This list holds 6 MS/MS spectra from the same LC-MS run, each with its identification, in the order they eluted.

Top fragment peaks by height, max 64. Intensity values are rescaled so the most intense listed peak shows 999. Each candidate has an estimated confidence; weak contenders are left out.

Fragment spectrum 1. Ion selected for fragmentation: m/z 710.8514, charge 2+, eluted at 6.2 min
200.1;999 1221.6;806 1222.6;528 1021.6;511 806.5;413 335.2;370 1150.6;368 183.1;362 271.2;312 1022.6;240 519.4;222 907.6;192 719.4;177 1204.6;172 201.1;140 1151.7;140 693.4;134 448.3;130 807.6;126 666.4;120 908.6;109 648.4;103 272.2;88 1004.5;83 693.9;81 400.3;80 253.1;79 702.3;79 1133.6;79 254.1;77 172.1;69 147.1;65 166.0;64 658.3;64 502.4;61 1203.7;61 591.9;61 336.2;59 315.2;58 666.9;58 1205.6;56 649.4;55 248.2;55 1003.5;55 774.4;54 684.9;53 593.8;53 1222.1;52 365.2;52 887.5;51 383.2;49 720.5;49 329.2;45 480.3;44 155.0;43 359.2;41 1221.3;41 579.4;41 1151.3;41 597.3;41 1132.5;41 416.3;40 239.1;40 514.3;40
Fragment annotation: 147.1 is y1 +K; 248.2 is y2 +T; 335.2 is y3 +S; 448.3 is y4 +I; 519.4 is y5 +A; 648.4 is y6 +E; 719.4 is y7 +A; 806.5 is y8 +S; 907.6 is y9 +T; 1021.6 is y10 +N; 1150.6 is y11 +E; 1221.6 is y12 +A; 200.1 is b2 +AQ; 271.2 is b3 +A; 400.3 is b4 +E; 514.3 is b5 +N; 1003.5 is y10-H2O; 1004.5 is y10-NH3; 1132.5 is y11-H2O; 1133.6 is y11-NH3; 1203.7 is y12-H2O; 1204.6 is y12-NH3; 666.4 is y13-H2O++; 183.1 is b2-NH3; 383.2 is b4-NH3; 597.3 is b6-H2O; 172.1 is a2; 649.4 is y6 13C; 720.5 is y7 13C; 807.6 is y8 13C; 908.6 is y9 13C; 1022.6 is y10 13C; 1205.6 is y12-NH3 13C
Top candidate: AQAENTSAEAISTK
P(correct): 0.99
Observed mass: 1419.688 Da | Stretches of unproven order: A1-Q2

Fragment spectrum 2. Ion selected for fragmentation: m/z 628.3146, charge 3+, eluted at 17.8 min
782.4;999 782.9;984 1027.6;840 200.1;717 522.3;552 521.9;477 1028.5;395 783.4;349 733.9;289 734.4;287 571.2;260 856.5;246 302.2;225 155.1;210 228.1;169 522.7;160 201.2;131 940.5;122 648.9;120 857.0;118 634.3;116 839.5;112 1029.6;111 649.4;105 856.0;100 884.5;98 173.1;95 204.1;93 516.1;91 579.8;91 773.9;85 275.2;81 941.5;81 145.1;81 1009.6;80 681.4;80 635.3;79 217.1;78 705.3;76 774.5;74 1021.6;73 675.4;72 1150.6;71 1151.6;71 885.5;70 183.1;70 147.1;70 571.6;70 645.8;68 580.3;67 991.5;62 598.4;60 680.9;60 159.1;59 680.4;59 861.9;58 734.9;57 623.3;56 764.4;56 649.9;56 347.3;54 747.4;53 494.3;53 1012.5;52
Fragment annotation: 147.1 is y1 +K; 204.1 is y2 +G; 275.2 is y3 +A; 634.3 is y6 +NNM; 747.4 is y7 +I; 884.5 is y8 +H; 1021.6 is y9 +H; 598.4 is y11++ +SS; 648.9 is y12++ +T; 705.3 is y13++ +L; 733.9 is y14++ +G; 782.4 is y15++ +P; 522.3 is y15+++; 856.0 is y16++ +F; 571.2 is y16+++; 173.1 is b2 +AT; 579.8 is b17+++; 155.1 is b2-H2O; 302.2 is b3-H2O; 145.1 is a2; 885.5 is y8 13C
Top candidate: ATFPGLTSSHHINNMAGK
P(correct): 0.99
Observed mass: 1881.922 Da | Stretches of unproven order: A1-T2, N13-M15

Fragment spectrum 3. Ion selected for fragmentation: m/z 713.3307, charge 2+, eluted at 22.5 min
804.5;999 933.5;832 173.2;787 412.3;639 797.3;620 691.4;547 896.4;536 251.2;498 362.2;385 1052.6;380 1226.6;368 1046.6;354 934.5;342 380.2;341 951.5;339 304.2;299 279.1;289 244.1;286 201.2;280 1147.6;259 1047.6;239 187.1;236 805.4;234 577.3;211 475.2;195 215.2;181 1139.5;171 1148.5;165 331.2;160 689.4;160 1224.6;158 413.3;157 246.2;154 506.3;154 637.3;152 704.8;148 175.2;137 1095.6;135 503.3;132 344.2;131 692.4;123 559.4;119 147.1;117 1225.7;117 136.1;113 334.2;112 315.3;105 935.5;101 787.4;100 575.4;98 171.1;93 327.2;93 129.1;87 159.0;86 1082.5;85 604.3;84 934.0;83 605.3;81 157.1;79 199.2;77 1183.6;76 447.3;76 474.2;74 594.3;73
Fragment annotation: 175.2 is y1 +R; 304.2 is y2 +E; 506.3 is y4 +SD; 577.3 is y5 +A; 691.4 is y6 +N; 804.5 is y7 +L; 933.5 is y8 +E; 1046.6 is y9 +L; 1147.6 is y10 +T; 279.1 is b2 +DY; 380.2 is b3 +T; 157.1 is y1-H2O; 559.4 is y5-H2O; 787.4 is y7-NH3; 362.2 is b3-H2O; 475.2 is b4-H2O; 604.3 is b5-H2O; 251.2 is a2; 594.3 is a5; 136.1 is Imm-Y; 692.4 is y6 13C; 805.4 is y7 13C; 1047.6 is y9 13C; 1148.5 is y10 13C
Top candidate: DYTLELNASDER
P(correct): 0.99
Observed mass: 1424.647 Da | Stretches of unproven order: D1-Y2, S9-D10

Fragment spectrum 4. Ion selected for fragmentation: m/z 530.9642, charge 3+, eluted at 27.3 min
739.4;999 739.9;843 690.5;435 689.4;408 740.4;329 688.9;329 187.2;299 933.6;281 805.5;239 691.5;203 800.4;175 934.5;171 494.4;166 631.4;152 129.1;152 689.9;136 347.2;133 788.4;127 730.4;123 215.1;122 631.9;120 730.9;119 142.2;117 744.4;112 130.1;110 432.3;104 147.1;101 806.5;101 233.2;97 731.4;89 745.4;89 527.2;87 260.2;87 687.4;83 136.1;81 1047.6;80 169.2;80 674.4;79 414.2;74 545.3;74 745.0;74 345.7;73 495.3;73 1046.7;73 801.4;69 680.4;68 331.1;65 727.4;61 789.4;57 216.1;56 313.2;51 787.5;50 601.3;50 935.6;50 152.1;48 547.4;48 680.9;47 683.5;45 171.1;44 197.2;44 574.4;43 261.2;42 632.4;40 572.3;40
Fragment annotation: 147.1 is y1 +K; 260.2 is y2 +L; 347.2 is y3 +S; 494.4 is y4 +F; 690.5 is y6 +PV; 345.7 is y6++; 805.5 is y7 +D; 933.6 is y8 +K; 1046.7 is y9 +I; 574.4 is y10++ +T; 631.4 is y11++ +N; 688.9 is y12++ +D; 739.4 is y13++ +T; 215.1 is b2 +LT; 545.3 is b5 +DNT; 129.1 is y1-H2O; 787.5 is y7-H2O; 197.2 is b2-H2O; 527.2 is b5-H2O; 187.2 is a2; 495.3 is y4 13C; 691.5 is y6 13C; 806.5 is y7 13C; 934.5 is y8 13C
Top candidate: LTDNTIKDPVFSLK
P(correct): 0.99
Observed mass: 1589.871 Da | Stretches of unproven order: P9-V10

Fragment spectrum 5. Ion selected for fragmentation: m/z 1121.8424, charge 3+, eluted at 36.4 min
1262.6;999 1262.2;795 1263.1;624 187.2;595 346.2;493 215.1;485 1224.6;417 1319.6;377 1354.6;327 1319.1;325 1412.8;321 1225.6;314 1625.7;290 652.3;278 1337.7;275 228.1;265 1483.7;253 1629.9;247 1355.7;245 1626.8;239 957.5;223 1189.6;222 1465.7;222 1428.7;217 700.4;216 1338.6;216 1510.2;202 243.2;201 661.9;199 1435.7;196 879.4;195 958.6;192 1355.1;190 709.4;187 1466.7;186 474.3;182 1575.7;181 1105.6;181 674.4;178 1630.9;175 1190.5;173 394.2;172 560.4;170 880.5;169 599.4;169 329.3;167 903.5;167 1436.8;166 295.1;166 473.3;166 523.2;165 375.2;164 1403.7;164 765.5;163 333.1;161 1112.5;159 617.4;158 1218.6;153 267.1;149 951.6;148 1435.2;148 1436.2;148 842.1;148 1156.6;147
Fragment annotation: 333.1 is y3 +DAK; 617.4 is y16+++; 1105.6 is y19++ +SC[+57.0215]L; 1262.2 is y22++ +PES; 1319.1 is y23++ +N; 1354.6 is y24++ +A; 903.5 is y24+++; 215.1 is b2 +TI; 346.2 is b3 +M; 709.4 is b6-H2O; 1224.6 is b11-NH3; 187.2 is a2; 1225.6 is b11-NH3 13C
Top candidate: TIMYFANPESSC[+57.0215]LVEQDEEPPHELDVDAK
P(correct): 0.90
Observed mass: 3362.505 Da | Stretches of unproven order: T1-I2, Y4-F5, P8-S10, S11-L13, V14-V26, D27-K29

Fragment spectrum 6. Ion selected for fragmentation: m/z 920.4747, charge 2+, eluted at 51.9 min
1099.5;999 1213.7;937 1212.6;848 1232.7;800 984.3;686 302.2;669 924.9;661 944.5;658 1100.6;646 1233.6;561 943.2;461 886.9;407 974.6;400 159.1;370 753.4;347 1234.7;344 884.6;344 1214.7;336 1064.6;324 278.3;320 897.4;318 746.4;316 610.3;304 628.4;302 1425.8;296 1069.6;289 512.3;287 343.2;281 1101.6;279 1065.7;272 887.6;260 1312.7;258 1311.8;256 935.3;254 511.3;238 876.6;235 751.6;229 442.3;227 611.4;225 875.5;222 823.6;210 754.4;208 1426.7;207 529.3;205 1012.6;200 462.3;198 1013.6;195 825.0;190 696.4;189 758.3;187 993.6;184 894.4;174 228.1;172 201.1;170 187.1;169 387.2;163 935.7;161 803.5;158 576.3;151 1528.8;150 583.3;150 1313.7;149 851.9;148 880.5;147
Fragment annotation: 278.3 is y2 +MK; 462.3 is y4 +AI; 696.4 is y6 +SF; 753.4 is y7 +G; 884.6 is y8 +M; 1012.6 is y9 +Q; 1099.5 is y10 +S; 1212.6 is y11 +L; 1311.8 is y12 +V; 1425.8 is y13 +N; 187.1 is b2 +SV; 302.2 is b3 +D; 529.3 is b5 +LN; 628.4 is b6 +V; 511.3 is b5-H2O; 512.3 is b5-NH3; 610.3 is b6-H2O; 1069.6 is b10-H2O; 1213.7 is b12-H2O; 159.1 is a2; 387.2 is a4; 754.4 is y7 13C; 1100.6 is y10 13C; 1214.7 is b12-H2O 13C; 1312.7 is y12 13C; 1426.7 is y13 13C
Top candidate: SVDLNVLSQMGSFAIMK
P(correct): 0.99
Observed mass: 1838.935 Da | Stretches of unproven order: S1-V2, S12-F13, A14-I15, M16-K17

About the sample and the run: The specimen is from Nitrosopumilus maritimus SCM1. Experimental condition: strain: SCM1; material: whole cells; medium: trace metal clean medium with 1 mM ammonia. Proteolysis: trypsin. These spectra were measured on Orbitrap Fusion. Fragment masses are of low resolution, good to about 0.5 m/z.